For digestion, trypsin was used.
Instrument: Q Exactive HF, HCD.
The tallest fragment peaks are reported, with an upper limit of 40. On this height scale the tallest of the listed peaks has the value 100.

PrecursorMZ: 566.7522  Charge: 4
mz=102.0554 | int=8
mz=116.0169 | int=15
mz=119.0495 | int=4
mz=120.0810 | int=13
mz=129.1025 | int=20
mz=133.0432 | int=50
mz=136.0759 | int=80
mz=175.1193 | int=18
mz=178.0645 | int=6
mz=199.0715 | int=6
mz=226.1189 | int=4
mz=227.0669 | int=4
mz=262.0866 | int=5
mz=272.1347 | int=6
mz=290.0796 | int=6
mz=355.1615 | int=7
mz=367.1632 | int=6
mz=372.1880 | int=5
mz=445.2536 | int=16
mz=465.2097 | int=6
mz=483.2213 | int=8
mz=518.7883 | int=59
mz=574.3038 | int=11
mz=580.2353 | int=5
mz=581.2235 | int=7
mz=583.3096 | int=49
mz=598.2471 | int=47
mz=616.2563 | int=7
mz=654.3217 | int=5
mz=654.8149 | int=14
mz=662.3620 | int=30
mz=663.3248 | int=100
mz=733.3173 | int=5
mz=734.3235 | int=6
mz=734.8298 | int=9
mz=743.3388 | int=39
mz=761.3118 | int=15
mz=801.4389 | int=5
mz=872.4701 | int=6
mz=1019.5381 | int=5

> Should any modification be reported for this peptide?
Yes, the following: carbamidomethylation on C7 and carbamidomethylation on C8.

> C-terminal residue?
That is arginine (R).

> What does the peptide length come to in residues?
Peptide length = 17 residues.

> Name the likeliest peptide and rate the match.
EDKQDYC(cam)C(cam)EFARPYINR - firm

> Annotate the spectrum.
663.3248 (y10^2) | 136.0759 (Imm-Y) | 518.7883 (y8^2) | 133.0432 (Imm-C(cam)) | 583.3096 (y9^2) | 598.2471 (b5-H2O) | 743.3388 (y11^2) | 662.3620 (y5) | 175.1193 (y1) | 445.2536 (y7^2) | 761.3118 (b6-H2O) | 654.8149 (y10-NH3^2) | 120.0810 (Imm-F) | 574.3038 (y9-H2O^2) | 734.8298 (y11-NH3^2) | 102.0554 (a1) | 483.2213 (b4-H2O) | 355.1615 (b3-H2O) | 616.2563 (b5) | 290.0796 (int(C(cam)E)) | 872.4701 (y7-NH3) | 272.1347 (y2-NH3) | 654.3217 (y10-H2O^2) | 1019.5381 (y8-NH3) | 372.1880 (int(DKQ)) | 801.4389 (y6-NH3) | 262.0866 (int(C(cam)E-CO)) | 227.0669 (b2-H2O)

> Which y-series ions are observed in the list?
y1, y5, y7, y8, y9, y10 and y11.

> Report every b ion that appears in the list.
b5.

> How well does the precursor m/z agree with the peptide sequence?
We calculate m/z 566.7519, so the error is +0.5 ppm.